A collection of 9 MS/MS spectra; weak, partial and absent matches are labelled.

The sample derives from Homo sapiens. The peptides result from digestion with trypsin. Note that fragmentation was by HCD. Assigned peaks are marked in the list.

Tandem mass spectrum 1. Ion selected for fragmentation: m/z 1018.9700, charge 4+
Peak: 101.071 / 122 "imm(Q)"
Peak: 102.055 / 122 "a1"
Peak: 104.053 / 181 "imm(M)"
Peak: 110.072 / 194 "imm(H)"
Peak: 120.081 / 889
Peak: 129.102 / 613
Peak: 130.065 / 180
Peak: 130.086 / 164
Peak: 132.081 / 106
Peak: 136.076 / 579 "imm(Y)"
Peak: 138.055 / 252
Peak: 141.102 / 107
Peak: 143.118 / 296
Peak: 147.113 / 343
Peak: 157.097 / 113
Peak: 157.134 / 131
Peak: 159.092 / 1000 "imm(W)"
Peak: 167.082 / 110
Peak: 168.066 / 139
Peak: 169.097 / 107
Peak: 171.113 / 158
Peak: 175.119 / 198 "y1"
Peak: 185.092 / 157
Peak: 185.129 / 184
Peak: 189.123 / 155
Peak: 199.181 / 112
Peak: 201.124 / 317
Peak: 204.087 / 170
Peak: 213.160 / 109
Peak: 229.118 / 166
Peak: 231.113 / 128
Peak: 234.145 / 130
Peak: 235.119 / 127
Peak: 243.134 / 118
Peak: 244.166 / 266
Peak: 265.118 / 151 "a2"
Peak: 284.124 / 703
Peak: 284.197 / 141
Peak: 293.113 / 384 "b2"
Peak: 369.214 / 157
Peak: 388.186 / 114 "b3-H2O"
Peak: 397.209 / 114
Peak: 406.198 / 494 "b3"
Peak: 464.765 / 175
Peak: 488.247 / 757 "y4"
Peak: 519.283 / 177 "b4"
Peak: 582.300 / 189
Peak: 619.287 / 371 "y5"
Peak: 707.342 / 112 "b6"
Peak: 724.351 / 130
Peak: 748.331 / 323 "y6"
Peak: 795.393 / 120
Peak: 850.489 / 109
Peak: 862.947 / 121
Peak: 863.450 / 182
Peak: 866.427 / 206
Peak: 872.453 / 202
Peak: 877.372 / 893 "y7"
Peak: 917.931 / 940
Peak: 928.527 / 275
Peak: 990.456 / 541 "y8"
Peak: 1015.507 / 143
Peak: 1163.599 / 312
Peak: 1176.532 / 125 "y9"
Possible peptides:
#1 EYLIMGLDGATYDLEGHPQYLLDSNSWIEEMPSER with an M+1 precursor	65%
#2 EYLIMGLDGATYDLEGHPQYLLDSN[Deamidated]SWIEEMPSER	15%
#3 EYLIMGLDGATYDLEGHPQ[Deamidated]YLLDSNSWIEEMPSER	10%
Observed mass: 4071.851 Da (M+1 peak)

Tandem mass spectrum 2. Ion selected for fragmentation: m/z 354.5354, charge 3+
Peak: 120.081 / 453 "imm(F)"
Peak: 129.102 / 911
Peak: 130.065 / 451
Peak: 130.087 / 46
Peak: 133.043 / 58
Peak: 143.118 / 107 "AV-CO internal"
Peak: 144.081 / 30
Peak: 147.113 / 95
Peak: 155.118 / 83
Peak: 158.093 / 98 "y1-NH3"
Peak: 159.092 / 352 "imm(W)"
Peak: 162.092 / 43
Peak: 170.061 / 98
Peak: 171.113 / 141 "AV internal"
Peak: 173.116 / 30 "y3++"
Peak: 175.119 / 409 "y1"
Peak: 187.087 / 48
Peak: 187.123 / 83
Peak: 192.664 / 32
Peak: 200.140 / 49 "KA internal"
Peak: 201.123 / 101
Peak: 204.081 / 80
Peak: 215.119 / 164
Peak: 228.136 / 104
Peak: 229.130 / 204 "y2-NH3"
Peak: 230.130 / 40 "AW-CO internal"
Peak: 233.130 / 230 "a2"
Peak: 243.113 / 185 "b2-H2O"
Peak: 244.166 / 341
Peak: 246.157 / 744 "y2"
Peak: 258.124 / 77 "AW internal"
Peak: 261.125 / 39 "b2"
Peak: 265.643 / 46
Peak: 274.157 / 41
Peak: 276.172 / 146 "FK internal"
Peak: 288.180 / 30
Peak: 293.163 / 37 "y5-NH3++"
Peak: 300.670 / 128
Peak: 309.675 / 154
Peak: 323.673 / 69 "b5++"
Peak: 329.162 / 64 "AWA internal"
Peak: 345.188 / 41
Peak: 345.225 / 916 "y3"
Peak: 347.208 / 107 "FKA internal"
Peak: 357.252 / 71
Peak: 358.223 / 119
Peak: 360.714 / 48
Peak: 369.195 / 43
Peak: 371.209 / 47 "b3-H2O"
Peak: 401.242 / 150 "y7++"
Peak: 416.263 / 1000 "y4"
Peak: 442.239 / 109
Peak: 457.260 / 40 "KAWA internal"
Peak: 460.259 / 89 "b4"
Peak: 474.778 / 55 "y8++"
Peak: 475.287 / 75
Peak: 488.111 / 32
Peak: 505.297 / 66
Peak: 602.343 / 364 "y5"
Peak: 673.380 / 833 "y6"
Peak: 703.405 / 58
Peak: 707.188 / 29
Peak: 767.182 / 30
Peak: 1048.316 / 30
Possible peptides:
#1 [Acetyl]-AFKAWAVAR	99%
Cleavages seen: 8 of 8; From protein: Albumin (ALB, P02768); Observed mass: 1060.584 Da

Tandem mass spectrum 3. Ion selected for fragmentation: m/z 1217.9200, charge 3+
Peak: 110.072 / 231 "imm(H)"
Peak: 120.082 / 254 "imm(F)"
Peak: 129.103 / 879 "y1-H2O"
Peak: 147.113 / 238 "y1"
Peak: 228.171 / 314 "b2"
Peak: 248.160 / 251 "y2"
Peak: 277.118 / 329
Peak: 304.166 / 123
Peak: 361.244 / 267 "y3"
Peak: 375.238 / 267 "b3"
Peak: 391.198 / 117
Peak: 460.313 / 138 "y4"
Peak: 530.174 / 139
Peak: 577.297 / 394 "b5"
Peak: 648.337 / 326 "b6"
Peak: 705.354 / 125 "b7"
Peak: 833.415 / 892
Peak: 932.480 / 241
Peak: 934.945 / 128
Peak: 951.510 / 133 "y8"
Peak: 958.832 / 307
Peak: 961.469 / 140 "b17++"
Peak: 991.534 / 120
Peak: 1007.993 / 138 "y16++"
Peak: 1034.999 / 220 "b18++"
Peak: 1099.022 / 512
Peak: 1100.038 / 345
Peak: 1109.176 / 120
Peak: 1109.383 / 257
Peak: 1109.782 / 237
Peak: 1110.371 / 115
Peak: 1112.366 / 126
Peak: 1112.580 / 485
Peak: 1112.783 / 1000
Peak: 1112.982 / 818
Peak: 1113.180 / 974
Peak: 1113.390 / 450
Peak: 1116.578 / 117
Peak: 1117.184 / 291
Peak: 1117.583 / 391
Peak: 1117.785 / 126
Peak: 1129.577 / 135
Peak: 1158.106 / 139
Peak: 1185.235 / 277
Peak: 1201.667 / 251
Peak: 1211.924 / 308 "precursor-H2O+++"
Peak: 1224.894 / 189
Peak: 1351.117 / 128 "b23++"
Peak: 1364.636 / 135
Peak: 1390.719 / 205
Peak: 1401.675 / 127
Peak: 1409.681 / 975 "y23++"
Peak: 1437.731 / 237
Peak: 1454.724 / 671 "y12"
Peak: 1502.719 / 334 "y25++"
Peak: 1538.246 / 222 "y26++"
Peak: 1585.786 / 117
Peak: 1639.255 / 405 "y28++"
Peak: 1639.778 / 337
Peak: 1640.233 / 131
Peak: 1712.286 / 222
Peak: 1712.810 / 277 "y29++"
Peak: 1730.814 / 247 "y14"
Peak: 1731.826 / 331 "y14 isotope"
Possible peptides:
#1 VKFSDAGQ[Deamidated]PMSFVLEFHFEPNEYFTNEVLTK	55%
#2 VKFSDAGQPMSFVLEFHFEPNEYFTNEVLTK with an M+1 precursor	40%
Deamidation and a 13C precursor both add about 1 Da.
From protein: Nucleosome assembly protein 1-like 1 (NAP1L1, P55209); Observed mass: 3650.738 Da

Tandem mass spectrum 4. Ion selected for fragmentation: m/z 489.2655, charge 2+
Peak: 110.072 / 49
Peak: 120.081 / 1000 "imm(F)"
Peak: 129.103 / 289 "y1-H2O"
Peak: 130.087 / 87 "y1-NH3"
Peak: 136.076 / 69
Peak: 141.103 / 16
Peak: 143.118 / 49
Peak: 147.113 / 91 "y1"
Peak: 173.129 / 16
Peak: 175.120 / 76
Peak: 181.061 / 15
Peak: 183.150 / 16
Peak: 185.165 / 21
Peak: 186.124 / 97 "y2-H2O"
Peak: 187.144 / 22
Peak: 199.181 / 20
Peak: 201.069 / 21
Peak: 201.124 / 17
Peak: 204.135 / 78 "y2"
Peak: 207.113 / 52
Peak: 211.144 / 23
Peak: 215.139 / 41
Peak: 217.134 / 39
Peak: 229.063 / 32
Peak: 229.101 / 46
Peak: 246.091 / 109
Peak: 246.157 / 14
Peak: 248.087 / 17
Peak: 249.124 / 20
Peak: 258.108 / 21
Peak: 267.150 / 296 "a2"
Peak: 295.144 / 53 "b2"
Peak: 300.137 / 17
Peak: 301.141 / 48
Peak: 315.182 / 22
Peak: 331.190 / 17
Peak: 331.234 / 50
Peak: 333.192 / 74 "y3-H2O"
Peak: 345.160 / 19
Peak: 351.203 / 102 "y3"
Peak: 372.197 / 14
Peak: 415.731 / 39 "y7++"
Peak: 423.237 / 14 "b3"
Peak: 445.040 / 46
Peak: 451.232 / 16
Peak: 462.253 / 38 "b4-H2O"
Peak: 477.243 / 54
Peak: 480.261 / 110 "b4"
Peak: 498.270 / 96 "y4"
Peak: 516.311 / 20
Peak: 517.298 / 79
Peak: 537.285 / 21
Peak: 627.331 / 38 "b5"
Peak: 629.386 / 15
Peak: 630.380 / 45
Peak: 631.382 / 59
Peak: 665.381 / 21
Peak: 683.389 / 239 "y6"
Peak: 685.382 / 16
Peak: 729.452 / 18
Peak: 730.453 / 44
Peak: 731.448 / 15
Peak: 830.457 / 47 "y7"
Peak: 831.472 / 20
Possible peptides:
#1 FFKGFFGK	99%
Cleavages seen: 7 of 7; From protein: Protein numb homolog (NUMB, P49757); Observed mass: 976.516 Da

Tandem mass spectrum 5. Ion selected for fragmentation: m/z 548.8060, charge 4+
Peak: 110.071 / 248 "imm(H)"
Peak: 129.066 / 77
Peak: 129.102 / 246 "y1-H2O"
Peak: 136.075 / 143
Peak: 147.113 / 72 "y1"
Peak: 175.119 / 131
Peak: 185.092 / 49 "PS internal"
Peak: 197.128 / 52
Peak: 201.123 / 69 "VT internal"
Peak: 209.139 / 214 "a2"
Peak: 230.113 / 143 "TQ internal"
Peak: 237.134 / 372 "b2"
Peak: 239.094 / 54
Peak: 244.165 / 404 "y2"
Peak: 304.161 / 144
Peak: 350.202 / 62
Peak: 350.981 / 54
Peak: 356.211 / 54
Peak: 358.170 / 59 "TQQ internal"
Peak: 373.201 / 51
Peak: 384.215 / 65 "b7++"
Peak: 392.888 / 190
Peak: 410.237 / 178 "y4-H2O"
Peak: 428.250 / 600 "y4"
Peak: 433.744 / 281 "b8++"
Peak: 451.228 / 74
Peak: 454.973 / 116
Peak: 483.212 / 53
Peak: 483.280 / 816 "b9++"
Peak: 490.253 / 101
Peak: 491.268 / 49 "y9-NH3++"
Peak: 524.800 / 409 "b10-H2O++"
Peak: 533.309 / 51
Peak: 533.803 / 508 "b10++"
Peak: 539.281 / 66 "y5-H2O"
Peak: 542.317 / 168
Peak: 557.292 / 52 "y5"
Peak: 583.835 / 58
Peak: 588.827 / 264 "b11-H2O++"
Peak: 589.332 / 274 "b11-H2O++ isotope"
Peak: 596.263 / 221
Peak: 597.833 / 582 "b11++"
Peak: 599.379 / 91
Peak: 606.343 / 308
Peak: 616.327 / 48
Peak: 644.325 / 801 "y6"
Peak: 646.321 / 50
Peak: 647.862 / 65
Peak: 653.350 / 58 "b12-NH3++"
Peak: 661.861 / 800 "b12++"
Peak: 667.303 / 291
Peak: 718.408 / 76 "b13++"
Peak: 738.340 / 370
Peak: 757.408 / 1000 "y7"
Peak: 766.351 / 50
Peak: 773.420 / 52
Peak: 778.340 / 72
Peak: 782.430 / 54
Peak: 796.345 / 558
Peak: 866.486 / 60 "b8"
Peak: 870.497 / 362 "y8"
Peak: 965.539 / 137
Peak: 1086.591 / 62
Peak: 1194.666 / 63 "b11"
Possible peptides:
#1 HVSVRTSVVTQQLLSEPSPK	99%
Cleavages seen: 13 of 19; From protein: Lipid transferase CIDEC (CIDEC, Q96AQ7); Observed mass: 2191.195 Da

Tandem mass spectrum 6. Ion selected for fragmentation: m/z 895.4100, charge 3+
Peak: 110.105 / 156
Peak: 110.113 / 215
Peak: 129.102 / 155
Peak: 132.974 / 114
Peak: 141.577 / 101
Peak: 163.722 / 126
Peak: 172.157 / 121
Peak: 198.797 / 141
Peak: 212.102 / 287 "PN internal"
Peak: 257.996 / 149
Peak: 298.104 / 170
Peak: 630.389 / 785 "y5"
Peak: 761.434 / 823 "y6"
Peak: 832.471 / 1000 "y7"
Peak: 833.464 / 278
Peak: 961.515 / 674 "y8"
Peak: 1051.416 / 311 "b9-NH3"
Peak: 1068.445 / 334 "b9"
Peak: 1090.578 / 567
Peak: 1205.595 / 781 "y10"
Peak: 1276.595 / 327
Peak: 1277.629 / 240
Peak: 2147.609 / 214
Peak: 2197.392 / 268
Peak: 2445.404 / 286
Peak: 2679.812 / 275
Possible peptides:
#1 EKDSPHMQDPNQADEEAMTQIIR with an M+1 precursor	90%
Cleavages seen: 6 of 22; From protein: Nuclear transcription factor Y subunit alpha (NFYA, P23511); Observed mass: 2683.208 Da (M+1 peak)

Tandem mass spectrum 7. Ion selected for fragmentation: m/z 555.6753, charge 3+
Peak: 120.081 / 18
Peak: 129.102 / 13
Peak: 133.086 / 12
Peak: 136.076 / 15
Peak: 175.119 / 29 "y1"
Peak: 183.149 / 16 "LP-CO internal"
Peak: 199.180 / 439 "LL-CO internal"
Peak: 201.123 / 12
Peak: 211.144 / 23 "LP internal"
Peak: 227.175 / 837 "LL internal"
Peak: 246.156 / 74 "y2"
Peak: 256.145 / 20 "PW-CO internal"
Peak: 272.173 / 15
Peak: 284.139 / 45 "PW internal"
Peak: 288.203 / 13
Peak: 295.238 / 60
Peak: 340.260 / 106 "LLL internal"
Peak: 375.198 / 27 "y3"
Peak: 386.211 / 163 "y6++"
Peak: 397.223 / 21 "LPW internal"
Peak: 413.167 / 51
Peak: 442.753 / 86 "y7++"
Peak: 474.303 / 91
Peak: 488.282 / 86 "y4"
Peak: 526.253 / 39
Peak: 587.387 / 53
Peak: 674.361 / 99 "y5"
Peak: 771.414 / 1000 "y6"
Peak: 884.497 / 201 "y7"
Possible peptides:
#1 [Carbamyl]-NRLKLLLPWLEAR	90%
Cleavages seen: 7 of 12; From protein: Clathrin heavy chain 1 (CLTC, Q00610); Observed mass: 1664.004 Da

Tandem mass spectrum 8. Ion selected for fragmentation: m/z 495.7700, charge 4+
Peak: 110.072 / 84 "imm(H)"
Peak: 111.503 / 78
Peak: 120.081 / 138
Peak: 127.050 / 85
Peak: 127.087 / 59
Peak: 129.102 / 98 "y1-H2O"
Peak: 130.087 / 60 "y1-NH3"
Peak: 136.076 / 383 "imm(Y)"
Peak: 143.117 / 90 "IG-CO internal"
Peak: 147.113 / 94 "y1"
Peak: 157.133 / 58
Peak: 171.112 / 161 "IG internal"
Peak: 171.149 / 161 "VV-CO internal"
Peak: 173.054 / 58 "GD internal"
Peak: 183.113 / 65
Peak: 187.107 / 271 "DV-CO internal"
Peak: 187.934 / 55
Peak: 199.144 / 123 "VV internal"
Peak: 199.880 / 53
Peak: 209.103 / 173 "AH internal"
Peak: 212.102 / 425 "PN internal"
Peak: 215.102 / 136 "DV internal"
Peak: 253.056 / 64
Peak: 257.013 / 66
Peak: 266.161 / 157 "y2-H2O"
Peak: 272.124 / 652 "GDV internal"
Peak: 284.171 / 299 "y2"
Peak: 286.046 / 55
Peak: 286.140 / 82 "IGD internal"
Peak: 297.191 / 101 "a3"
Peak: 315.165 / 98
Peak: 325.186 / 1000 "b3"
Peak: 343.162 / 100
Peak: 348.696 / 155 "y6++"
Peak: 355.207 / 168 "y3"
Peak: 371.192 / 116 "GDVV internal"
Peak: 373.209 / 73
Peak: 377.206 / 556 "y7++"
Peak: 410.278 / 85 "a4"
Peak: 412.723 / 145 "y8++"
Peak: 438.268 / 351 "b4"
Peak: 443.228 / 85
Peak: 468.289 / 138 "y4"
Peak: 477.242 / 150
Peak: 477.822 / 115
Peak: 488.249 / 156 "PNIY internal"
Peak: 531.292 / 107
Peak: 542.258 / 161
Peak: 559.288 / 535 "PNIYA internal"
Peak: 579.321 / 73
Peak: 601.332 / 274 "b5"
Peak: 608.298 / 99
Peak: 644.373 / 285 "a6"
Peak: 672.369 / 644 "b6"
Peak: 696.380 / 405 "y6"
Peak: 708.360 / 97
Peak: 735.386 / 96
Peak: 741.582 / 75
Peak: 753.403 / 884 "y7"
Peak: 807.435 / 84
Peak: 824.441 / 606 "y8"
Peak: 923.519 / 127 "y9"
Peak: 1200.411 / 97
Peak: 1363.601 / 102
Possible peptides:
#1 IPNIYAIGDVVAGPMLAHK with an M+1 precursor	85%
Cleavages seen: 12 of 18; From protein: Dihydrolipoyl dehydrogenase, mitochondrial (DLD, P09622); Observed mass: 1979.051 Da (M+1 peak)

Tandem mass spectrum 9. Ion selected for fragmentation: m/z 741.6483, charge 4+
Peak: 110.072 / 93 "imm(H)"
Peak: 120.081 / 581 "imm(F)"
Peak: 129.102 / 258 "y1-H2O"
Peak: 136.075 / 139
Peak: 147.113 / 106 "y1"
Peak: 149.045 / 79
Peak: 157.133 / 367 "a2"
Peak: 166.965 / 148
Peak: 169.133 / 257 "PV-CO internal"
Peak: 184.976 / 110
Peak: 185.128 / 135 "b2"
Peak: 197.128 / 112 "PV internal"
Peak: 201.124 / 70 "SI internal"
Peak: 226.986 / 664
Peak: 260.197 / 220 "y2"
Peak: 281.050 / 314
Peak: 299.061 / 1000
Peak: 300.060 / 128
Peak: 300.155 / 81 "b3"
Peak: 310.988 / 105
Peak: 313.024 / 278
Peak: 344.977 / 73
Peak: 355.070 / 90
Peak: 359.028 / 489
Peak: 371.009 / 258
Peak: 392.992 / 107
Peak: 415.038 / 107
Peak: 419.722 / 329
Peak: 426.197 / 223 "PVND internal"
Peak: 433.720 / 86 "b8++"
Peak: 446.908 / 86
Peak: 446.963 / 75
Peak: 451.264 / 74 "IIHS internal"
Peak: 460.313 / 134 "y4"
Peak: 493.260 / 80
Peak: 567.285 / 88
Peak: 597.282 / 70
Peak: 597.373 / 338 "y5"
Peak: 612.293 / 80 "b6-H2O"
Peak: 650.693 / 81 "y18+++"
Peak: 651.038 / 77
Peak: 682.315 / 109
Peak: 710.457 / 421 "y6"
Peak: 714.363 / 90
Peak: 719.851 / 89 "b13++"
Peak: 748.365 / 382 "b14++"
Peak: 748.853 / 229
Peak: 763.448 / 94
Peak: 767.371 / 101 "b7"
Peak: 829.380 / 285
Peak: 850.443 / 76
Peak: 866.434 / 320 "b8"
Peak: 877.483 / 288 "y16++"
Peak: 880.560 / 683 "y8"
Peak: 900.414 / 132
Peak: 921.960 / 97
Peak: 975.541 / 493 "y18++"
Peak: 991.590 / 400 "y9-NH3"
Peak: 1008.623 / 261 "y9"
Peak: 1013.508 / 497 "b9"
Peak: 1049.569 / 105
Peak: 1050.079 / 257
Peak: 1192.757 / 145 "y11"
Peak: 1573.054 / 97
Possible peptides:
#1 IADSKDHVFPVNDGFQALQGIIHSILK with an M+1 precursor	90%
Cleavages seen: 16 of 26; From protein: Anthrax toxin receptor 1 (ANTXR1, Q9H6X2); Observed mass: 2962.564 Da (M+1 peak)